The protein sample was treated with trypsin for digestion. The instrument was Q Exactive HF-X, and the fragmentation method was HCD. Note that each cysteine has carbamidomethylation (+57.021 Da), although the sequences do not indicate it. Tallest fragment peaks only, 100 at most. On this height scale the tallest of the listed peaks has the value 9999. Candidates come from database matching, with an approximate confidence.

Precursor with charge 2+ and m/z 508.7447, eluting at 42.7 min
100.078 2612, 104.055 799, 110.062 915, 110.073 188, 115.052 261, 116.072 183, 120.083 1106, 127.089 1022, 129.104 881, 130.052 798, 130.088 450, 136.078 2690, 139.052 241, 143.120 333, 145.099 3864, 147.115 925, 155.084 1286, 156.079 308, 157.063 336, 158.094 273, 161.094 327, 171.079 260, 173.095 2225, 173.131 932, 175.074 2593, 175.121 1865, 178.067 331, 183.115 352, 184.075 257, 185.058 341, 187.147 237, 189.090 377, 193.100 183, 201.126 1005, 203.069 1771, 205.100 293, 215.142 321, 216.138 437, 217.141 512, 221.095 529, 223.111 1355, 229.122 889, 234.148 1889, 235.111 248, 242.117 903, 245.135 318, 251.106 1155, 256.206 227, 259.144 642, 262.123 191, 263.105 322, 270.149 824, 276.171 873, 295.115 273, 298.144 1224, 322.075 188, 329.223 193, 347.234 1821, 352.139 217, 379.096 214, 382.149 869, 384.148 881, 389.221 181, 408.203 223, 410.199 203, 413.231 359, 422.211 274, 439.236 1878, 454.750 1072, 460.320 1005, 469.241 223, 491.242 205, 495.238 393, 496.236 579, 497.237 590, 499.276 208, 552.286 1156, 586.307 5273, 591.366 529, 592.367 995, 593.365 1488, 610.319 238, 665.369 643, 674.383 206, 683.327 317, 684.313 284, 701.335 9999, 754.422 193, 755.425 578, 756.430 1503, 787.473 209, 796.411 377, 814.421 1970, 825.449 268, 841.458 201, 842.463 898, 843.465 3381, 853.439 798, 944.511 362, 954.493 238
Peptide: DSIDFYTR, firm, 99%
Intensity explained: 38%
Bonds covered: 6 of 7
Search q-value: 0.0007
Residues whose order the peaks leave open: D1-S2
Interpreted peaks: y1 at 175.121 | y2 at 276.171 | y3 at 439.236 | y4 at 586.307 | y5 at 701.335 | y6 at 814.421 | b2 at 203.069 | y1-17 at 158.094 | y2-17 at 259.144 | y3-17 at 422.211 | y5-18 at 683.327 | y5-17 at 684.313 | y6-18 at 796.411 | b2-18 at 185.058 | b3-18 at 298.144 | a2 at 175.074 | immonium F at 120.083 | immonium Y at 136.078
Probably co-isolated: ATSYMILSK/2 at m/z 507.28, with y1 at 147.115 | b2 at 173.095 | y2 at 234.148 | y3 at 347.234 | y4 at 460.320 | y5 at 591.366 | y6 at 754.422 | y7 at 841.458